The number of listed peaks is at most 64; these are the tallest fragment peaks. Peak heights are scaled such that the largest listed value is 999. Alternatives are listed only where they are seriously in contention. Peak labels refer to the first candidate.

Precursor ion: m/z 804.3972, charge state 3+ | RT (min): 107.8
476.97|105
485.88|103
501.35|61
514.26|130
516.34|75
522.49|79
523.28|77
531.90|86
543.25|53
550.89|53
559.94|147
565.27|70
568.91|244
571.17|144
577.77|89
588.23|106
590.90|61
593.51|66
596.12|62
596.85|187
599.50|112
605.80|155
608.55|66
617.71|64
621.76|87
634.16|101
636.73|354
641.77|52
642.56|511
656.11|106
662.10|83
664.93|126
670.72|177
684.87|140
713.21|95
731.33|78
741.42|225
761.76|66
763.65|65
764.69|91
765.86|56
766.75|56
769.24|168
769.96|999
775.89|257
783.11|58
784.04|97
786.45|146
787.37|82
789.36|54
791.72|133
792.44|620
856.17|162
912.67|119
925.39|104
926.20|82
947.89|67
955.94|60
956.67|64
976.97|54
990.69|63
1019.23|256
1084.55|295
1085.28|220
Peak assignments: y5 = 501.35, y6 = 588.23, y14 2+ = 784.04, b12 2+ = 662.10, b15 2+ = 856.17, b16 2+ = 912.67, b17 2+ = 955.94, b20 2+ = 1084.55
What it could be:
1. [Carbamidomethyl]-VAMQDATAQM[Oxidation]AMLQFISSGLPK | 0.10
2. VAM[Carbamidomethyl]QDATAQM[Oxidation]AMLQFISSGLPK | 0.10
3. VAMQD[Carbamidomethyl]ATAQM[Oxidation]AMLQFISSGLPK | 0.05
4. VAM[Carbamidomethyl]QDATAQMAM[Oxidation]LQFISSGLPK | 0.05
Neutral mass: 2410.170 Da

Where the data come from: Sample from Mus musculus. The sample: strain: C57BL/6J; material: soleus muscle; treatment: hypergravity. Protease for the digest: trypsin. Mass spectrometer used: LTQ Orbitrap Elite. Expect fragment mass errors of up to 0.5 m/z.